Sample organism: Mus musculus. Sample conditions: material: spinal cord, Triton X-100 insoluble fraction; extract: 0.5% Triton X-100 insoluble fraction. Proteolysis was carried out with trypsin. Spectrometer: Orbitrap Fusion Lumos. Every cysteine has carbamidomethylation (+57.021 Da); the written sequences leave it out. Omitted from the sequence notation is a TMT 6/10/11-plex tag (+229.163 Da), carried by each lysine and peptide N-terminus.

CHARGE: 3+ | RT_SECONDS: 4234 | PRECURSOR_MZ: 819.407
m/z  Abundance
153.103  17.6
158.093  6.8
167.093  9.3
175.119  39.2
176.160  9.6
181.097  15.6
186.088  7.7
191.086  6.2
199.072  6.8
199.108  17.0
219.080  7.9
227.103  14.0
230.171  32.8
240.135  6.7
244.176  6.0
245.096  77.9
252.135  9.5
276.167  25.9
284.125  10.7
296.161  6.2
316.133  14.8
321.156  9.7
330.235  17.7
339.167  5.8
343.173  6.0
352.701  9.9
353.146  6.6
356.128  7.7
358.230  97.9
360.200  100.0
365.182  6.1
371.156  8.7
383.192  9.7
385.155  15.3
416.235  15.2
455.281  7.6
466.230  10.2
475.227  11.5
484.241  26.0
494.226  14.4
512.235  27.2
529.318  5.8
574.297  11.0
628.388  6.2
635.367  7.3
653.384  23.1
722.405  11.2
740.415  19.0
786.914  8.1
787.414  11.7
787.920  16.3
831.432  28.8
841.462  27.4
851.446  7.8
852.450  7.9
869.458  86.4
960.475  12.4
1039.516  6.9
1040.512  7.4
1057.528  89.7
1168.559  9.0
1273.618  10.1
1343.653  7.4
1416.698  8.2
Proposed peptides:
- QPPTSEPM(ox)ASQPEGSLVDGQR (secure)
Molecular formula: C99[13C]4H167N28[15N]O38S
Monoisotopic mass: 2455.1852 Da
Matched intensity: 78%
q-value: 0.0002
Source protein: Spectrin beta chain (Sptbn2, Q68FG2)
Protein positions: 2097-2117
Species: Mus musculus
Order taken from the database: P3-T4, P7-M8, A9-Q11, G14-L16, G19-Q20
Assigned peaks: [(158.09, "y1-NH3"), (175.12, "y1"), (181.10, "internal PT-H2O"), (186.09, "internal GQ"), (191.09, "internal M(ox)A-CO"), (199.11, "internal PT"), (219.08, "internal M(ox)A"), (227.10, "internal EP"), (230.17, "tag ion"), (245.10, "internal PM(ox)"), (284.13, "internal PEG"), (296.16, "internal PPT"), (316.13, "internal PM(ox)A"), (330.24, "a1"), (343.17, "y3-NH3"), (358.23, "b1"), (360.20, "y3"), (371.16, "internal PEGS"), (383.19, "internal PPTS"), (455.28, "b2"), (475.23, "y4"), (484.24, "internal PEGSL"), (512.24, "internal PPTSE"), (574.30, "y5"), (635.37, "b4-H2O"), (653.38, "b4"), (722.41, "b5-H2O"), (740.42, "b5"), (831.43, "y8"), (841.46, "a6"), (851.45, "b6-H2O"), (852.45, "b6-H2O isotope"), (869.46, "b6"), (960.48, "y9"), (1039.52, "y10-H2O"), (1040.51, "y10-NH3"), (1057.53, "y10"), (1168.56, "y11-NH3"), (1343.65, "y13")]